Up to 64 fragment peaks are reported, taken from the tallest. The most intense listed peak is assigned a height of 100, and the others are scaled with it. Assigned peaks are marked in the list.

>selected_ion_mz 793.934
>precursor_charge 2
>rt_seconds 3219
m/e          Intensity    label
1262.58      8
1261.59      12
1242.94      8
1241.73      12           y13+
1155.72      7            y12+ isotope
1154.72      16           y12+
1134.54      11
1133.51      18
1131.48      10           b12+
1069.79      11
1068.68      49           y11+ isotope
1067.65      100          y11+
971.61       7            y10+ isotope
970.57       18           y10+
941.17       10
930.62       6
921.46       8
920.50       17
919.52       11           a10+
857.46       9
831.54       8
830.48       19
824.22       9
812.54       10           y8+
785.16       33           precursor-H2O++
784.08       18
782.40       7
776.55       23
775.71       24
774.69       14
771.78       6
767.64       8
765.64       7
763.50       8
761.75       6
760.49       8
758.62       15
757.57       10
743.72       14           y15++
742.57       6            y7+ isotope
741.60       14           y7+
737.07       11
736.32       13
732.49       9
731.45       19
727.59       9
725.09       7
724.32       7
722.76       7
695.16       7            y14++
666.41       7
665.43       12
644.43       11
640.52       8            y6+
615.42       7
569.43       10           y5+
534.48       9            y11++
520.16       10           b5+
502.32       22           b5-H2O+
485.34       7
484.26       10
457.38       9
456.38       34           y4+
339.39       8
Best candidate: TPFSSPGTATALPALR
Match probability: 99%
Close rivals: none found
Matched intensity: 47% | Cleavages seen: 11 of 15 | Protein match: Mucin-5B (MUC5B, Q9HC84) | Protein's organism: Homo sapiens | Observed mass: 1585.853 Da | Peptide ends: one end was not made by the enzyme

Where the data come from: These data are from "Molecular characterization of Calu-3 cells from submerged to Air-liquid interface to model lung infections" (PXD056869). Biological source: Homo sapiens. Recorded for this sample: strain: Calu-3; material: lung epithelial cells. Cleaved with trypsin. The mass spectrometer used was LTQ Orbitrap Velos, with CID as the fragmentation method. Low-resolution MS/MS; allow 0.5 m/z on fragment masses.